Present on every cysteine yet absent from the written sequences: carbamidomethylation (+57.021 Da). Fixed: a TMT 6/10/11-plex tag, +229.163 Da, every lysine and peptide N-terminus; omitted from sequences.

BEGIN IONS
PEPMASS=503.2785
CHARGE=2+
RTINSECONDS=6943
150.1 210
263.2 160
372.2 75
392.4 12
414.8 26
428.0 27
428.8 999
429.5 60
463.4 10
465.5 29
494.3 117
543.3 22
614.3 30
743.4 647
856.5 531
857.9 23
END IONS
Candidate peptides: {"ALEAEIM": "confident"}
Modifications: only the fixed ones | Chemical formula: C41[13C]4H77N8[15N]O14S | Monoisotopic mass: 1004.5415 Da | Matched intensity: 58% | Protein match: Acetyl-CoA synthetase (PAPYR_1269, A0ABQ8UX06) | Residues: 244-250 | Organism: Paratrimastix pyriformis | Neutral mass: 1004.542 Da | Order not shown by the fragments: A1-E3
Annotated peaks:
150.1 y1+
263.2 y2+
392.4 y3+
463.4 y4+
543.3 b3+
614.3 b4+
743.4 b5+
856.5 b6+
494.3 precursor-H2O++

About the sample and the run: The sample originates from Paratrimastix pyriformis. Sample conditions: material: cells; tmt channels: differential centrifugation subcellular fractions (LOPIT). The digesting enzyme was trypsin. Spectra from Orbitrap Fusion, fragmentation method CID. MS2 resolution: low (0.5 m/z tolerance).